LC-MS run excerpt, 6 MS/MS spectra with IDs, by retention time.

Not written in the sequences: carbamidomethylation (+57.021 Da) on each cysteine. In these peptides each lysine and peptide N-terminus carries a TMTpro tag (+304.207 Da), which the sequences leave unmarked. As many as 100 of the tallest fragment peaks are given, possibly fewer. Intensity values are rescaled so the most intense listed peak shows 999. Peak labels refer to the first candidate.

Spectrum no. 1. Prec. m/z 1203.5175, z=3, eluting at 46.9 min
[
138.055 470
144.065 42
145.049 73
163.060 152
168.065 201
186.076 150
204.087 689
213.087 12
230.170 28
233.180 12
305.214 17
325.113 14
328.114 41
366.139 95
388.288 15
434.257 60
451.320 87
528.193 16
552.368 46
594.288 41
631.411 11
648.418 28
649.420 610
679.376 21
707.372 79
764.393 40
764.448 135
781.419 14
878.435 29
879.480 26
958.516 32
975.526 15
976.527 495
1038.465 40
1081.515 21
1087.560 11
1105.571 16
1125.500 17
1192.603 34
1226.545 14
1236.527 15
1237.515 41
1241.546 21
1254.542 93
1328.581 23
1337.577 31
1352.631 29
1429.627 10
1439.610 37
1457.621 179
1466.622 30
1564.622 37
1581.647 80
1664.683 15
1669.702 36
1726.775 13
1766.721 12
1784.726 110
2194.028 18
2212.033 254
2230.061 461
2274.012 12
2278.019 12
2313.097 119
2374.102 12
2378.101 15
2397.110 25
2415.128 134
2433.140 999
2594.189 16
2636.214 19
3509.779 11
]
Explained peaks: 451.320 y1 +K, 552.368 y2 +T, 649.420 y3 +P, 764.448 y4 +D, 879.480 y5 +D, 976.527 y6 +P, 1105.571 y7 +E, 1192.603 y8 +S, 1352.631 y9 +C, 434.257 b1 +E, 594.288 b2 +C, 707.372 b3 +L, 764.393 b4 +G, 878.435 b5 +N, 1038.465 b6 +C, 1125.500 b7 +S, 1254.542 b8 +E, 1466.622 b10 +PD, 1581.647 b11 +D, 631.411 y3-H2O, 958.516 y6-H2O, 1087.560 y7-H2O, 1236.527 b8-H2O, 1237.515 b8-NH3, 1564.622 b11-NH3, 679.376 a3, 1226.545 a8, 138.055 oxonium HexNAc fragment, 144.065 oxonium HexNAc fragment, 168.065 oxonium HexNAc-2H2O, 186.076 oxonium HexNAc-H2O, 204.087 oxonium HexNAc, 366.139 oxonium HexHexNAc, 528.193 oxonium Hex2HexNAc, 2230.061 Y0, 2433.140 Y1, 2636.214 Y2, 213.087 internal PD, 328.114 internal PDD, 305.214 tag ion
Proposed peptide: ECLGN(+1378.48)CSEPDDPTK - fairly confident, 90%

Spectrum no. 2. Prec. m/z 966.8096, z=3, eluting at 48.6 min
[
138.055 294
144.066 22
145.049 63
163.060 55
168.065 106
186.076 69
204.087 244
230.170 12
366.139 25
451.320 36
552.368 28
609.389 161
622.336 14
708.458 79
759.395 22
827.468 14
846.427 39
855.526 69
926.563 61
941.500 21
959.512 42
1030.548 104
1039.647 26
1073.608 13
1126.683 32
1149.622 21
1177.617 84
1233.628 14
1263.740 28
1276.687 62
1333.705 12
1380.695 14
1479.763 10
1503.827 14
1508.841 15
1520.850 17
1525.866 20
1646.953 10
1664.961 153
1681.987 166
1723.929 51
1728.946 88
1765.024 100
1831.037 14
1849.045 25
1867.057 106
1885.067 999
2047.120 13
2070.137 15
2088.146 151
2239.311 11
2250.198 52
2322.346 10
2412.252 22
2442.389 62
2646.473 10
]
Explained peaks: 451.320 y1 +K, 552.368 y2 +T, 609.389 y3 +G, 708.458 y4 +V, 855.526 y5 +F, 926.563 y6 +A, 1039.647 y7 +L, 1126.683 y8 +S, 1263.740 y9 +H, 827.468 b5, 1073.608 b7 +FV, 138.055 oxonium HexNAc fragment, 144.066 oxonium HexNAc fragment, 168.065 oxonium HexNAc-2H2O, 186.076 oxonium HexNAc-H2O, 204.087 oxonium HexNAc, 366.139 oxonium HexHexNAc, 1681.987 Y0, 1885.067 Y1, 2088.146 Y2, 2250.198 Y3, 2412.252 Y4
Proposed peptide: N(+1216.42)HSLAFVGTK - fairly confident, 90%

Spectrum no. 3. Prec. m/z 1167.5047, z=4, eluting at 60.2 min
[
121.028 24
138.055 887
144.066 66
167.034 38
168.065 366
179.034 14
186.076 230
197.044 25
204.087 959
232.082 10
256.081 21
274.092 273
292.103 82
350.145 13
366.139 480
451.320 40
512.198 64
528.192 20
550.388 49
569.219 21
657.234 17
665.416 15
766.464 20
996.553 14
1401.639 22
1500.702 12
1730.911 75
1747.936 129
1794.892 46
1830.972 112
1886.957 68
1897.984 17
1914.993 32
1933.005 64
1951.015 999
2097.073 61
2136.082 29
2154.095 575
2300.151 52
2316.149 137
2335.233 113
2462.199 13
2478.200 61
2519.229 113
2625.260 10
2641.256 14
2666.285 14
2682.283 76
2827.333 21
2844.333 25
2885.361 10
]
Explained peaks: 451.320 y1 +K, 550.388 y2 +V, 665.416 y3 +D, 766.464 y4 +T, 996.553 y6 +TE, 138.055 oxonium HexNAc fragment, 144.066 oxonium HexNAc fragment, 168.065 oxonium HexNAc-2H2O, 186.076 oxonium HexNAc-H2O, 204.087 oxonium HexNAc, 274.092 oxonium NeuAc-H2O, 292.103 oxonium NeuAc, 366.139 oxonium HexHexNAc, 512.198 oxonium HexHexNAcFuc, 528.192 oxonium Hex2HexNAc, 657.234 oxonium HexHexNAcNeuAc, 1747.936 Y0, 1951.015 Y1, 2097.073 Y1+Fuc, 2154.095 Y2, 2300.151 Y2+Fuc, 2316.149 Y3, 2478.200 Y4
Proposed peptide: GEN(+2919.04)FTETDVK - fairly confident, 90%

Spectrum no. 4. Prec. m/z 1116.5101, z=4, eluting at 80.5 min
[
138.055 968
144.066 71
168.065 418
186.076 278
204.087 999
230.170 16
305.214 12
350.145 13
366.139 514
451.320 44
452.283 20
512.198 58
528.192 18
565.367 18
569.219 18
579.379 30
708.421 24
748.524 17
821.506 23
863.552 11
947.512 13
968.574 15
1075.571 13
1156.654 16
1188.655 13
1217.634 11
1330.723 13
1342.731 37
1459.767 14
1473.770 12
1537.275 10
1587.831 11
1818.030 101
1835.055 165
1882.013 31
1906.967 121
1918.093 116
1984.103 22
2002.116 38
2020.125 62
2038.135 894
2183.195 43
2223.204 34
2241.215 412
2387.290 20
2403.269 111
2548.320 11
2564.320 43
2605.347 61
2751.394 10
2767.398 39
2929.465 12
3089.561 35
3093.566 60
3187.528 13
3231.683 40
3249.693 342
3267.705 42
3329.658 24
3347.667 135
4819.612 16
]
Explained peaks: 451.320 y1 +K, 579.379 y2 +Q, 708.421 y3 +E, 821.506 y4 +L, 968.574 y5 +F, 1156.654 y7 +ST, 452.283 b1 +F, 565.367 b2 +I, 138.055 oxonium HexNAc fragment, 144.066 oxonium HexNAc fragment, 168.065 oxonium HexNAc-2H2O, 186.076 oxonium HexNAc-H2O, 204.087 oxonium HexNAc, 366.139 oxonium HexHexNAc, 512.198 oxonium HexHexNAcFuc, 528.192 oxonium Hex2HexNAc, 1835.055 Y0, 2038.135 Y1, 2241.215 Y2, 2387.290 Y2+Fuc, 2403.269 Y3, 305.214 tag ion
Proposed peptide: FINSTFLEQK plus an N-glycan near 2628 Da; its composition is open - fairly confident, 90%

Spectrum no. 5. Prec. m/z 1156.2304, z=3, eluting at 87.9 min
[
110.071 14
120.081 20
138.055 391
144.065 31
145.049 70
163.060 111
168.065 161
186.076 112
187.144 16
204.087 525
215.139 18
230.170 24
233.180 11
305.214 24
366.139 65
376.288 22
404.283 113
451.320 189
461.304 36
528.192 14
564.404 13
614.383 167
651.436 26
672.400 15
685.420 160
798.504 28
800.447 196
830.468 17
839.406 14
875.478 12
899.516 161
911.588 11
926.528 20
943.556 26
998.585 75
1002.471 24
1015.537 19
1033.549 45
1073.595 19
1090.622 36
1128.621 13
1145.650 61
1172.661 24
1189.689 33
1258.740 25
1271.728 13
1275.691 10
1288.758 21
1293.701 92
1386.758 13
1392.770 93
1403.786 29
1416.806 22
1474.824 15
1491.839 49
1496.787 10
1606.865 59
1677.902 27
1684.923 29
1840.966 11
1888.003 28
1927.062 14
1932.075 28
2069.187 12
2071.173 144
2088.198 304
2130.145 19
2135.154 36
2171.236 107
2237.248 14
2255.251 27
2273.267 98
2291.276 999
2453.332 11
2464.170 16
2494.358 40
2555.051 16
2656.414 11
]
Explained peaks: 451.320 y1 +K, 614.383 y2 +Y, 685.420 y3 +A, 800.447 y4 +D, 899.516 y5 +V, 998.585 y6 +V, 1145.650 y7 +F, 1258.740 y8 +L, 1416.806 y10 +GT, 1684.923 y13 +GPN, 404.283 b1 +V, 461.304 b2 +G, 672.400 b4 +PN, 830.468 b6 +GT, 943.556 b7 +L, 1090.622 b8 +F, 1189.689 b9 +V, 1288.758 b10 +V, 1403.786 b11 +D, 1474.824 b12 +A, 1128.621 y7-NH3, 926.528 b7-NH3, 1073.595 b8-NH3, 1172.661 b9-NH3, 1271.728 b10-NH3, 1386.758 b11-NH3, 376.288 a1, 138.055 oxonium HexNAc fragment, 144.065 oxonium HexNAc fragment, 168.065 oxonium HexNAc-2H2O, 186.076 oxonium HexNAc-H2O, 204.087 oxonium HexNAc, 366.139 oxonium HexHexNAc, 528.192 oxonium Hex2HexNAc, 2088.198 Y0, 2291.276 Y1, 2494.358 Y2, 2656.414 Y3, 187.144 internal TL-CO, 215.139 internal TL, 120.081 imm F, 305.214 tag ion
Proposed peptide: VGPN(+1378.48)GTLFVVDAYK - fairly confident, 90%

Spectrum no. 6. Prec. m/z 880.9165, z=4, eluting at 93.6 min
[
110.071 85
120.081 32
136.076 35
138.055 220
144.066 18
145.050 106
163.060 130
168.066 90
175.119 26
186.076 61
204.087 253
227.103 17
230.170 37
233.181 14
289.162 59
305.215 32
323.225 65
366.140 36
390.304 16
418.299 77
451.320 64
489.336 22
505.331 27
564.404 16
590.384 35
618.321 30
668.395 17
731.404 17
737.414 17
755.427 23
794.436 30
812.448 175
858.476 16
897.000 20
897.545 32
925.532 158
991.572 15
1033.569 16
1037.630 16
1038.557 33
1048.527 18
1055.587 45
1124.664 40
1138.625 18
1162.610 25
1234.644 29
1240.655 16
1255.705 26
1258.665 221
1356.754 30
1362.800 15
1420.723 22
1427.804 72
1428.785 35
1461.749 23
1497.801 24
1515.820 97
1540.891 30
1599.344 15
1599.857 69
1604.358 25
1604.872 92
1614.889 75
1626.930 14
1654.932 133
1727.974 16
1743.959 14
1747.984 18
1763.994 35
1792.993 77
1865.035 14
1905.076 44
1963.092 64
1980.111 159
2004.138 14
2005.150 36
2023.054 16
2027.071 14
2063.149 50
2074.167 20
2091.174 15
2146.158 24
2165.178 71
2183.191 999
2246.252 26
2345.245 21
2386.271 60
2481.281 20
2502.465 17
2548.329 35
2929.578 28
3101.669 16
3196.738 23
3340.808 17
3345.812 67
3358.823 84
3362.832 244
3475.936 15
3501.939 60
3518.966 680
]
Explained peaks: 175.119 y1 +R, 289.162 y2 +N, 618.321 y5 +TLD, 731.404 y6 +L, 1055.587 y9 +PLN, 418.299 b1 +L, 505.331 b2 +S, 668.395 b3 +Y, 755.427 b4 +S, 812.448 b5 +G, 925.532 b6 +I, 1362.800 b10, 1038.557 y9-NH3, 737.414 b4-H2O, 794.436 b5-H2O, 390.304 a1, 138.055 oxonium HexNAc fragment, 144.066 oxonium HexNAc fragment, 168.066 oxonium HexNAc-2H2O, 186.076 oxonium HexNAc-H2O, 204.087 oxonium HexNAc, 366.140 oxonium HexHexNAc, 1980.111 Y0, 2183.191 Y1, 2386.271 Y2, 2548.329 Y3, 136.076 imm Y, 305.215 tag ion
Proposed peptide: LSYSGIPLN(+1540.53)LTLDNR - fairly confident, 90%

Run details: The specimen is from Rattus norvegicus. Recorded for this sample: material: hippocampus; time: young adult (8 weeks old at start); tmt mix: ethanol gavage and water gavage rats; fraction: 9. Peptides were generated by digestion with trypsin. Instrument for these spectra: Q Exactive HF.